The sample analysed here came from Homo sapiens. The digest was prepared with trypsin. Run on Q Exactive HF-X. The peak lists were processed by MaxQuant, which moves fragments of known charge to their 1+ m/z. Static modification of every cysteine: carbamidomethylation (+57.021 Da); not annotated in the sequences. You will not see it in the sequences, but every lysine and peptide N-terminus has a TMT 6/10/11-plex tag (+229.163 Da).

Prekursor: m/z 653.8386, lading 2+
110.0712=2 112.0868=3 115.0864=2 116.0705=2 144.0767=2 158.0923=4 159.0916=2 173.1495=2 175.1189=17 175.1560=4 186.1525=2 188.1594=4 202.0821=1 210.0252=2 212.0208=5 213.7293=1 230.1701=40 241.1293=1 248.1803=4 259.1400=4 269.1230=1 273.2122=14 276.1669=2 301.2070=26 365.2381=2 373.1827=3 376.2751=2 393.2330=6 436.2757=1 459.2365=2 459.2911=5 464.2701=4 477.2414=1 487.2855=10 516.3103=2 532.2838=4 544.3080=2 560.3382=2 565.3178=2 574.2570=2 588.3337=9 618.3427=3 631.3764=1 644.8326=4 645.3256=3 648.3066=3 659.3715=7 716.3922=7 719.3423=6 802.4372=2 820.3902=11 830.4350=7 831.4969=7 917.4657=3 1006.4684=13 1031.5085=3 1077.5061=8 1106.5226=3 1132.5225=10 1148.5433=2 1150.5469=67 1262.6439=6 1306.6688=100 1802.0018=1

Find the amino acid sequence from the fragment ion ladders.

The precursor sits at m/z 653.8386 with charge 2+, so the neutral mass is 1305.663 Da.

Stepping through the y ions from the C-terminus, beginning from water plus a proton (19.018):
y1 175.1189: +156.1011 = R
y2 276.1669: +101.0480 = T
y4 477.2414: +201.0745 = a gap that may be N + S (this step gives no order)
y6 648.3066: +171.0652 = a gap that may be G + N (this step gives no order)
y7 719.3423: +71.0357 = A
y8 820.3902: +101.0479 = T
y9 1006.4684: +186.0782 = W
From: last y ion; to: whole peptide (MH+); difference: 300.20 = A with the terminal +229.16

Stepping through the b ions from the N-terminus, beginning from a proton (1.007):
b1 301.2070: +300.1997 = A with the terminal +229.16
b2 487.2855: +186.0785 = W
b3 588.3337: +101.0482 = T
b4 659.3715: +71.0378 = A
b5 716.3922: +57.0207 = G
b6 830.4350: +114.0428 = N
b7 917.4657: +87.0307 = S
b8 1031.5085: +114.0428 = N
From the final b ion to the whole peptide (MH+ minus water): 257.15 = a gap that may be R + T (this step gives no order)

This spectrum was matched to AWTAGNSNTR, which has a computed mass of 1305.663 Da.

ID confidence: 99%
Fragment annotation:
| m/z | ion |
|---|---|
| 112.09 | Imm-R-17 |
| 158.09 | y1-17 |
| 159.09 | Imm-W |
| 175.12 | y1 |
| 230.17 | whole tag |
| 259.14 | y2-17 |
| 273.21 | a1 |
| 276.17 | y2 |
| 301.21 | b1 |
| 373.18 | y3-17 |
| 459.29 | a2 |
| 477.24 | y4 |
| 487.29 | b2 |
| 560.34 | a3 |
| 574.26 | y5-17 |
| 588.33 | b3 |
| 631.38 | a4 |
| 644.83 | p-18^2 |
| 645.33 | p-17^2 |
| 648.31 | y6 |
| 659.37 | b4 |
| 716.39 | b5 |
| 719.34 | y7 |
| 802.44 | a6 |
| 820.39 | y8 |
| 830.44 | b6 |
| 917.47 | b7 |
| 1006.47 | y9 |
| 1031.51 | b8 |
| 1306.67 | p |